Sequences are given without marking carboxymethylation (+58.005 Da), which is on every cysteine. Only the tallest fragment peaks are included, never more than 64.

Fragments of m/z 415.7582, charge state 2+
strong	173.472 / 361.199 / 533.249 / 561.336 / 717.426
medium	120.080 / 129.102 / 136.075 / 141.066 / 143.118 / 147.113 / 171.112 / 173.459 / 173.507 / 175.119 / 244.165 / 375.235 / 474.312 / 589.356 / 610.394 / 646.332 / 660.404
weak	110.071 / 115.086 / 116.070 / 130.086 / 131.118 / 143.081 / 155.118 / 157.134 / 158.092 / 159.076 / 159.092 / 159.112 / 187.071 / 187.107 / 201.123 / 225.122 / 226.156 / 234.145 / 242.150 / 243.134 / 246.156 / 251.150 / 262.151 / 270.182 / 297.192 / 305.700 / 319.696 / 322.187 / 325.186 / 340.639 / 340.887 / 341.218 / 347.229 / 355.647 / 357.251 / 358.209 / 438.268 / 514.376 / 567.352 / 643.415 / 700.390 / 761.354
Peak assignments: y1 +R 175.119, y2 +S 262.151, y3 +L 375.235, y5 +SV 561.336, y6 +V 660.404, y7 +G 717.426, b2 +IG 171.112, b3 +V 270.182, y1-NH3 158.092, y3-NH3 358.209, y7-NH3 700.390, b5-H2O 438.268, a2 143.118
Best candidate: IGVSVLSR
Reliability: 0.99
Molecular formula: C36H67N11O11 | Calculated mass: 829.5022 Da | Mass error: -0.4 ppm | Share of listed intensity explained: 30% | Backbone bonds with an ion: 6 of 7 | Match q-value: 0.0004 | Precursor neutral mass: 829.502 Da | Residues the ladder does not order: S4-V5

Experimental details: This sample is of Sus scrofa origin. Vocal fold dECM made by NaCl lysis, nuclease and isopropanol washes, then cryomilling. Lysates run as a single stacking gel band, reduced with DTT, alkylated with iodoacetic acid, trypsin digested. Nano-LC C18 3 h gradient, Orbitrap Fusion, HCD top speed. The proteins had been digested by trypsin. Instrument | Orbitrap Fusion.